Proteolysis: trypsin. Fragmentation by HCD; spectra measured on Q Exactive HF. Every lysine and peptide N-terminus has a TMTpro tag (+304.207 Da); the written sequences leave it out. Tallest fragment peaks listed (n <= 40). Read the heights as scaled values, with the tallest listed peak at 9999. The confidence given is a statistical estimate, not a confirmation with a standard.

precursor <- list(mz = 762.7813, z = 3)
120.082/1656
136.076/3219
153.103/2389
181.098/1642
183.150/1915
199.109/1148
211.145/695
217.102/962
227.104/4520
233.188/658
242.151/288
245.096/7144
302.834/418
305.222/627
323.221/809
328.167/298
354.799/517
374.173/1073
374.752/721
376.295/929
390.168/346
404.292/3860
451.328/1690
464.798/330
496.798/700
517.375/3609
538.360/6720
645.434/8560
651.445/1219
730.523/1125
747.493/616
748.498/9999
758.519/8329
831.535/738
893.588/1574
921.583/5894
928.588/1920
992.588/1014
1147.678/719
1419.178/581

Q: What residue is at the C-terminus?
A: Residue: lysine (K).

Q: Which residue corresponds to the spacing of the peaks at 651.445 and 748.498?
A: A residue mass of 97.053, that of proline (P), matches the observed gap of 97.053.

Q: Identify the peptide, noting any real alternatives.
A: VIQLYPEFPM[+15.9949]PISK
Assignment confidence: 99%

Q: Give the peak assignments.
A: 451.328 = y_1, 538.360 = y_2, 651.445 = y_3, 748.498 = y_4, 374.752 = y_4^2, 992.588 = y_6, 496.798 = y_6^2, 404.292 = b_1, 517.375 = b_2, 645.434 = b_3, 758.519 = b_4, 921.583 = b_5, 1147.678 = b_7, 831.535 = y_5-CH4SO, 928.588 = y_6-CH4SO, 464.798 = y_6-CH4SO^2, 376.295 = a_1, 730.523 = a_4, 893.588 = a_5, 183.150 = int. PI-CO, 199.109 = int. PE-CO, 211.145 = int. PI, 217.102 = int. PM[+15.9949]-CO, 227.104 = int. PE, 242.151 = int. IQ, 245.096 = int. PM[+15.9949], 374.173 = int. PEF, 390.168 = int. YPE, 120.082 = immonium F, 136.076 = immonium Y

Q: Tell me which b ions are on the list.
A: b1, b2, b3, b4, b5 and b7.

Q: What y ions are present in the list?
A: y1, y2, y3, y4 and y6.